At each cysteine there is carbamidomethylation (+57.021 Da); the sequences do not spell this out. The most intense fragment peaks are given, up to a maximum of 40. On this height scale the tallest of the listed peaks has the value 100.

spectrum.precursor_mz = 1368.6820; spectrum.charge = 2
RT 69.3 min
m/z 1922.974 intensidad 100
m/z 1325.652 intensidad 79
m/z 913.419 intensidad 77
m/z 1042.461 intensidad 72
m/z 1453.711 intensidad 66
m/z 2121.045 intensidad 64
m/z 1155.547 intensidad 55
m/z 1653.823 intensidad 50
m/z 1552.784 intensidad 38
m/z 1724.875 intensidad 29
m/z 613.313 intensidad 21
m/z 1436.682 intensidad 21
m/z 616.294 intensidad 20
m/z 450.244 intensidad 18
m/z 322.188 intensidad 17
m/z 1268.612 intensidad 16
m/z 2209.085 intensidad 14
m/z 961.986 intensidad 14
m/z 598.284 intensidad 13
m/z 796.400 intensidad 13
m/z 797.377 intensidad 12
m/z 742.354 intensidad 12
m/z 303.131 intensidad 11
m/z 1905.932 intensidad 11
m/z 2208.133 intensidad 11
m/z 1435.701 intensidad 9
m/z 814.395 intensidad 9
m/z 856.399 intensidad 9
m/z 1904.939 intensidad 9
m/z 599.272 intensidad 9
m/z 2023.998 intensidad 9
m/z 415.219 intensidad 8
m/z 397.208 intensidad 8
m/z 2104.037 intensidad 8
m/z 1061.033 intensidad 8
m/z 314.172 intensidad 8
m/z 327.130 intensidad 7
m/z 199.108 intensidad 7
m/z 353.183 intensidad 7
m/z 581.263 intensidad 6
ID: ALETNSPTPTATVQGLIEGNEYQFR
Chance of being right: 99%
Other possibilities: n/a
Modified residues: none
Calculated mass: 2735.3402 Da
Bonds covered: 19 of 24
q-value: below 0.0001
Protein: Bent, isoform F (bt, D1YSG0)
Position in protein: 4633-4657
Protein's organism: Drosophila melanogaster
Order not shown by the fragments: A1-E3, N5-S6, P9-T10, F24-R25
Labelled peaks: {"199.108": "internal PT", "303.131": "internal TNS", "314.172": "b(3)", "322.188": "y(2)", "397.208": "b(4)-H2O", "415.219": "b(4)", "450.244": "y(3)", "598.284": "b(6)-H2O", "599.272": "b(6)-NH3", "613.313": "y(4)", "616.294": "b(6)", "742.354": "y(5)", "797.377": "b(8)-NH3", "814.395": "b(8)", "856.399": "y(6)", "913.419": "y(7)", "961.986": "y(17)^2+", "1042.461": "y(8)", "1061.033": "y(19)^2+", "1155.547": "y(9)", "1268.612": "y(10)", "1325.652": "y(11)", "1435.701": "y(12)-H2O", "1436.682": "y(12)-NH3", "1453.711": "y(12)", "1552.784": "y(13)", "1653.823": "y(14)", "1724.875": "y(15)", "1904.939": "y(17)-H2O", "1905.932": "y(17)-NH3", "1922.974": "y(17)", "2023.998": "y(18)", "2104.037": "y(19)-NH3", "2121.045": "y(19)"}

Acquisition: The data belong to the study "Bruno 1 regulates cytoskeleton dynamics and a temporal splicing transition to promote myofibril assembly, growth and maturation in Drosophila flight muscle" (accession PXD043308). Sample source (organism): Drosophila melanogaster. Digestion protease: trypsin. Which instrument and fragmentation? Q Exactive HF and HCD.